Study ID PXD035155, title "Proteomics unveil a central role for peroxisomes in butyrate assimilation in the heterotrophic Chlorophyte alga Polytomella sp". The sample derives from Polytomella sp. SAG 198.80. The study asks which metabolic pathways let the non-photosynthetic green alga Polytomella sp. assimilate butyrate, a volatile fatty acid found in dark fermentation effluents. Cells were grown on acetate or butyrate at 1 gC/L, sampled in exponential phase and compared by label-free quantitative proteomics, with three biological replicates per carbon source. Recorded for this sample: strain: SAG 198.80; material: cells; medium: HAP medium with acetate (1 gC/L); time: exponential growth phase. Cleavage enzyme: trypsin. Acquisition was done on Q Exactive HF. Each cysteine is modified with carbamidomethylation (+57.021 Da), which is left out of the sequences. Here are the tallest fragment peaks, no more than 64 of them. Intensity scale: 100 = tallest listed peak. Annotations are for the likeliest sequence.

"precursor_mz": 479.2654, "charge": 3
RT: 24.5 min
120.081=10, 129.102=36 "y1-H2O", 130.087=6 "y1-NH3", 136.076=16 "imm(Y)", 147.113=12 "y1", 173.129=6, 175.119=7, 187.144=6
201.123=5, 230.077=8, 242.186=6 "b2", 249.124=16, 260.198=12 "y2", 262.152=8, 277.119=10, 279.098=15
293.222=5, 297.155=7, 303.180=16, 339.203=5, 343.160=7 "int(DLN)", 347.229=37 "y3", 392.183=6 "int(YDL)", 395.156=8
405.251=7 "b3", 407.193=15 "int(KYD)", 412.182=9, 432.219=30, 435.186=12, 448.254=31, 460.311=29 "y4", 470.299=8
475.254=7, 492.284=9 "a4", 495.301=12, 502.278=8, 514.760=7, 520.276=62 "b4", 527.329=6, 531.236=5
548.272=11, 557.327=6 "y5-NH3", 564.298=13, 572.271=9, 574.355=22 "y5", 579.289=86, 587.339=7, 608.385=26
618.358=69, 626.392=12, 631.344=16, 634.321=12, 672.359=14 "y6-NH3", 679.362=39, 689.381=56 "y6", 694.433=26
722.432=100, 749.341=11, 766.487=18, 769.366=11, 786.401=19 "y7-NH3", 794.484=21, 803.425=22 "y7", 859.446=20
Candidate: IKYDLNDNLSLK
Probability correct: 99%
Modified residues: none | Precursor mass error: +1.8 ppm | Source protein: Mitochondrial import receptor subunit TOM40 (PPAR00522_LOCUS12529, A0A7S0V429) | Neutral mass: 1434.774 Da | Stretches of unproven order: I1-K2